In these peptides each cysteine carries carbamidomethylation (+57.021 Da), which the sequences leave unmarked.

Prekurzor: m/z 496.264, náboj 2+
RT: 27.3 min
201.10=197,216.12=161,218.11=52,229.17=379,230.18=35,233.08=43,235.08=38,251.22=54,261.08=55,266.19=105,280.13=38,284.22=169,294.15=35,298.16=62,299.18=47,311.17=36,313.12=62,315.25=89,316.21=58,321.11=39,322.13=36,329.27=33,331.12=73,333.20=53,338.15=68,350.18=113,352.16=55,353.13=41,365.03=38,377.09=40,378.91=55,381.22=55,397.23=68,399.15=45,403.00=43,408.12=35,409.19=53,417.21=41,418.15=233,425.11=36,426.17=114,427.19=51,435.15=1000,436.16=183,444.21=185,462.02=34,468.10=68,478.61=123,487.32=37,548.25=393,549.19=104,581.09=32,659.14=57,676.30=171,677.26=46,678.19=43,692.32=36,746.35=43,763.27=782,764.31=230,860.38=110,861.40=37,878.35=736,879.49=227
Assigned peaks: 338.15 y2 +YR, 435.15 y3 +P, 548.25 y4 +I, 676.30 y5 +Q, 763.27 y6 +S, 878.35 y7 +D, 229.17 b2 +ID, 444.21 b4 +SQ, 321.11 y2-NH3, 417.21 y3-H2O, 418.15 y3-NH3, 746.35 y6-NH3, 860.38 y7-H2O, 298.16 b3-H2O, 426.17 b4-H2O, 201.10 a2, 436.16 y3 isotope, 549.19 y4 isotope, 677.26 y5 isotope, 764.31 y6 isotope, 879.49 y7 isotope
Top hit: IDSQIPYR
Certainty: very high
Mods: none
Formula: C44H70N12O14
Intensity explained: 68%
Source protein: Uncharacterized HTH-type transcriptional regulator YcbG (ycbG, P42239)
Species: Bacillus subtilis
Order not fixed by the main ion series: Y7-R8

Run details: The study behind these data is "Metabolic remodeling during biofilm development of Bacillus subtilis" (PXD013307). The sample was taken from Bacillus subtilis subsp. subtilis NCIB 3610 = ATCC 6051 = DSM 10. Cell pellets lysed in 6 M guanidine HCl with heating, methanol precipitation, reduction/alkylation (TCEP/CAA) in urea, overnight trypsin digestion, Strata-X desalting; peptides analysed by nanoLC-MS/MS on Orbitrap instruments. Sample conditions: strain: NCIB 3610; material: pellicle biofilm cells; time: 28 h. Digestion: trypsin. Fragmented using HCD. Fragment masses are of low resolution, good to about 0.5 m/z.